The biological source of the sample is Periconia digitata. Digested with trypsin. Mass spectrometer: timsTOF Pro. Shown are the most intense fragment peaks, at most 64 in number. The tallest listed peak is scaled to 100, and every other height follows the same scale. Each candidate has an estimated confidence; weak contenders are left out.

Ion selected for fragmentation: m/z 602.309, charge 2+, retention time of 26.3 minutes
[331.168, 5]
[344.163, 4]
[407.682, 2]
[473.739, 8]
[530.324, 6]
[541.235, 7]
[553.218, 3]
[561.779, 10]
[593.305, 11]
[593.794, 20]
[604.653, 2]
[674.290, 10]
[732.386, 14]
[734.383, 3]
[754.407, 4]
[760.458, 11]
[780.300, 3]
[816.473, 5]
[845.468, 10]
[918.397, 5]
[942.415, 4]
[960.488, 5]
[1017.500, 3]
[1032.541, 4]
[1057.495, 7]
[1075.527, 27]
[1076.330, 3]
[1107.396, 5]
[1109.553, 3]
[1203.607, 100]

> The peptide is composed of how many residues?
A total of 10 residues.

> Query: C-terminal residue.
R = arginine.

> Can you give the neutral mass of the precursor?
Taking the proton mass 1.00728 off the m/z and then multiplying by 2 gives 1202.603 Da.

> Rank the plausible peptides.
KDDLSDILER, probability 0.99

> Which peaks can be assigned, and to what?
530.324 y4
593.305 prec-H2O²⁺
593.794 prec-NH3²⁺
674.290 b6
732.386 y6
845.468 y7
960.488 y8
1057.495 y9-H2O
1075.527 y9
1203.607 prec

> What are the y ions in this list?
y4, y6, y7, y8 and y9.

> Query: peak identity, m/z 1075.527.
m/z 1075.527: y9, the last 9 residues (DDLSDILER), charge 1+.

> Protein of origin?
Vacuolar protein sorting-associated protein 54 C-terminal domain-containing protein (PDIGIT_LOCUS2774, A0A9W4U7U3), residues 168 to 177.